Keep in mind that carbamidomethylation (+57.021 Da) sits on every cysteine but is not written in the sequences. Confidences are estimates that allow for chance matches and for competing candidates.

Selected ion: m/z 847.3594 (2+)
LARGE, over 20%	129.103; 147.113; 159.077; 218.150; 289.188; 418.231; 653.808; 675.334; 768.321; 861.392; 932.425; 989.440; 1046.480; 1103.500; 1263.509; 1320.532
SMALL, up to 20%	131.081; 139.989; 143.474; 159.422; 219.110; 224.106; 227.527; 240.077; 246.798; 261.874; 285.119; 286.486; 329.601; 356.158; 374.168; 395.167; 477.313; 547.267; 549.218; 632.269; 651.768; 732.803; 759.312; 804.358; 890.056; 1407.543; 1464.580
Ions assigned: 147.113 -> y1 | 218.150 -> y2 | 289.188 -> y3 | 418.231 -> y4 | 547.267 -> y5 | 675.334 -> y7 | 804.358 -> y8 | 861.392 -> y9 | 932.425 -> y10 | 989.440 -> y11 | 1046.480 -> y12 | 1103.500 -> y13 | 1263.509 -> y14 | 632.269 -> y14^2+ | 1320.532 -> y15 | 1464.580 -> y17 | 732.803 -> y17^2+ | 768.321 -> y18^2+ | 159.077 -> b2 | 374.168 -> b5 | 129.103 -> y1-H2O | 651.768 -> y15-H2O^2+ | 759.312 -> y18-H2O^2+ | 356.158 -> b5-H2O | 131.081 -> a2
Best match: SAAGSGCGGGAGEGAEEAAK [high, 99%]
Monoisotopic mass: 1692.7009 Da
Mass error: +2.0 ppm
Explained intensity: 78%
Protein match: Triple functional domain protein (TRIO, O75962)
Position in protein: 22-41
Measured neutral mass: 1692.704 Da
Cleavage: one end was not made by the enzyme
Residues the ladder does not order: S1-A2, G4-S5, G14-A15

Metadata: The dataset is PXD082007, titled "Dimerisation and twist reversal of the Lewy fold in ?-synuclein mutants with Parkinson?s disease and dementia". Source organism: Homo sapiens. Sample conditions: material: brain; extract: sarkosyl-insoluble fraction; method: label-free LC-MS/MS, Q Exactive Plus. Digestion: trypsin. Fragmentation technique: HCD.